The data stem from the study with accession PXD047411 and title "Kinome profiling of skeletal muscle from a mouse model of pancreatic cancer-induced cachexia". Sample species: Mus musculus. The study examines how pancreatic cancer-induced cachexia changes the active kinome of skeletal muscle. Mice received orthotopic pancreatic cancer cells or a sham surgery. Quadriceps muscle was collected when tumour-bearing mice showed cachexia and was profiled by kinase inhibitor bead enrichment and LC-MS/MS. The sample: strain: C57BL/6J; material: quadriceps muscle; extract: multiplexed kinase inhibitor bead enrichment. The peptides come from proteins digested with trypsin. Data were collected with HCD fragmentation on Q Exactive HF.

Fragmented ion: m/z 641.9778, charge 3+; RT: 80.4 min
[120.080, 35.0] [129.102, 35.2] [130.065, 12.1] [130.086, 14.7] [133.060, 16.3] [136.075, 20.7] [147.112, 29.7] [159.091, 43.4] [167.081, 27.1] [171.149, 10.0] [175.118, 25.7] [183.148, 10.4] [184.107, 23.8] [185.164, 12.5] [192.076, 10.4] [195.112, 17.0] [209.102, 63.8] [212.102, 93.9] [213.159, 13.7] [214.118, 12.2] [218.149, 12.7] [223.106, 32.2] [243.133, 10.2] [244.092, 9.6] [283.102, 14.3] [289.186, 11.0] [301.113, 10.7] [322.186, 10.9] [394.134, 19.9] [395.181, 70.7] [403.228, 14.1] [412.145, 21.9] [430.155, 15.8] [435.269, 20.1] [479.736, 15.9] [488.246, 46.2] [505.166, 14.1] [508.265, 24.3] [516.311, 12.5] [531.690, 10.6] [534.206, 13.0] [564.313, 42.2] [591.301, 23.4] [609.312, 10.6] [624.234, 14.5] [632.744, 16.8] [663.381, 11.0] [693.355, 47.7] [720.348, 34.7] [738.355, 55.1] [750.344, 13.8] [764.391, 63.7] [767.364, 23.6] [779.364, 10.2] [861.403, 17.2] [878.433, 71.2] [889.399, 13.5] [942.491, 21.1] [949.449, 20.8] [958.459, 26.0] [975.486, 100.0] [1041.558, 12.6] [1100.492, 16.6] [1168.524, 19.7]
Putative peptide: AHWLTEPNPNAEELFR (confidence 99%)
Error: -8.3 ppm
Intensity explained: 61%
Bonds covered: 13 of 15
From protein: Ryanodine receptor 1 (Ryr1, E9PZQ0)
Protein positions: 3422-3437
Order not fixed by the main ion series: A1-H2, P7-N8
Fragment annotation:
[120.080, 35.0] [imm(F)] [129.102, 35.2] [?] [130.065, 12.1] [?] [130.086, 14.7] [?] [133.060, 16.3] [?] [136.075, 20.7] [?] [147.112, 29.7] [?] [159.091, 43.4] [imm(W)] [167.081, 27.1] [?] [171.149, 10.0] [?] [175.118, 25.7] [y1] [183.148, 10.4] [?] [184.107, 23.8] [int. PN-28] [185.164, 12.5] [?] [192.076, 10.4] [?] [195.112, 17.0] [?] [209.102, 63.8] [b2] [212.102, 93.9] [int. PN] [213.159, 13.7] [?] [214.118, 12.2] [?] [218.149, 12.7] [?] [223.106, 32.2] [?] [243.133, 10.2] [int. EL] [244.092, 9.6] [?] [283.102, 14.3] [?] [289.186, 11.0] [?] [301.113, 10.7] [?] [322.186, 10.9] [y2] [394.134, 19.9] [?] [395.181, 70.7] [b3] [403.228, 14.1] [?] [412.145, 21.9] [?] [430.155, 15.8] [?] [435.269, 20.1] [y3] [479.736, 15.9] [y8-17^2+] [488.246, 46.2] [y8^2+] [505.166, 14.1] [?] [508.265, 24.3] [b4] [516.311, 12.5] [?] [531.690, 10.6] [?] [534.206, 13.0] [?] [564.313, 42.2] [y4] [591.301, 23.4] [b5-18] [609.312, 10.6] [b5] [624.234, 14.5] [?] [632.744, 16.8] [?] [663.381, 11.0] [?] [693.355, 47.7] [y5] [720.348, 34.7] [b6-18] [738.355, 55.1] [b6] [750.344, 13.8] [?] [764.391, 63.7] [y6] [767.364, 23.6] [?] [779.364, 10.2] [?] [861.403, 17.2] [y7-17] [878.433, 71.2] [y7] [889.399, 13.5] [?] [942.491, 21.1] [?] [949.449, 20.8] [b8] [958.459, 26.0] [y8-17] [975.486, 100.0] [y8] [1041.558, 12.6] [?] [1100.492, 16.6] [?] [1168.524, 19.7] [?]